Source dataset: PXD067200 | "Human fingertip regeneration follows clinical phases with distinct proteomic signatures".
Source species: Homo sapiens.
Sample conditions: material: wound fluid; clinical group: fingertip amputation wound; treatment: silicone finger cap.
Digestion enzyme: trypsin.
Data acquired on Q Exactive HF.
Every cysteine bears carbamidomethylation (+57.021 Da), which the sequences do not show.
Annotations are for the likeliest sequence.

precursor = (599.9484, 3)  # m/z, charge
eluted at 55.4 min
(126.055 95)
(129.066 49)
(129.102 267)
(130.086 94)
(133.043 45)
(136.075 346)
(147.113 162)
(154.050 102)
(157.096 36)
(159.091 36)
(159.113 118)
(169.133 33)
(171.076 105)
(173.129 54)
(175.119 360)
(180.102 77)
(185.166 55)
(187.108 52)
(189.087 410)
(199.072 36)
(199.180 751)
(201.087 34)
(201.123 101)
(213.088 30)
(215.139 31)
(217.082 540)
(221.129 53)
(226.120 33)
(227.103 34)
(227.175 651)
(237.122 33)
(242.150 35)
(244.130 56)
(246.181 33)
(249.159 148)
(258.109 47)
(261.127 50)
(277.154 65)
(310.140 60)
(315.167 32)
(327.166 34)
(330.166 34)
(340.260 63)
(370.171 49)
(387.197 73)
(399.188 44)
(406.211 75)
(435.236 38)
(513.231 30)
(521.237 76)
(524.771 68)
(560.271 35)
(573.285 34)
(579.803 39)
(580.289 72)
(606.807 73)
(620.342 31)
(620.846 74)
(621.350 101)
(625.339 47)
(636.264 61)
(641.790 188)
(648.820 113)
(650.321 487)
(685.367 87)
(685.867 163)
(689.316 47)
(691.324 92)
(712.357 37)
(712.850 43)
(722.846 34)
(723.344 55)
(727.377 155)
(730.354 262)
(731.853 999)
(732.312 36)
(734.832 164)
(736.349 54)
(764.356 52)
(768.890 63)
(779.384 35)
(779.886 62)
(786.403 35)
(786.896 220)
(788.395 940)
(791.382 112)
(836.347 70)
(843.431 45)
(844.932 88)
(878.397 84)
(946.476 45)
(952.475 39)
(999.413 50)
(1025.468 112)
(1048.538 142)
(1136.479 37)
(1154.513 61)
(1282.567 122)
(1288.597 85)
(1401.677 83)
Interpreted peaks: 147.113: y1 +K; 246.181: y2 +V; 406.211: y3 +C; 521.237: y4 +D; 636.264: y5 +D; 764.356: y6 +K; 878.397: y7 +N; 1025.468: y8 +F; 1154.513: y9 +E; 1282.567: y11 +GA; 641.790: y11++; 691.324: y12++ +V; 734.832: y13++ +S; 791.382: y14++ +I; 217.082: b2 +SE; 330.166: b3 +I; 573.285: b6 +SVG; 129.102: y1-H2O; 130.086: y1-NH3; 199.072: b2-H2O; 399.188: b4-H2O; 189.087: a2; 226.120: int. SVG-H2O; 244.130: int. SVG; 258.109: int. GAE; 315.167: int. SVGA; 133.043: imm(C(cam))
Suggested sequence: SEISVGAEFNKDDCVK 99%
Precursor error: -0.9 ppm
Intensity explained: 25%
Specificity: one end was not made by the enzyme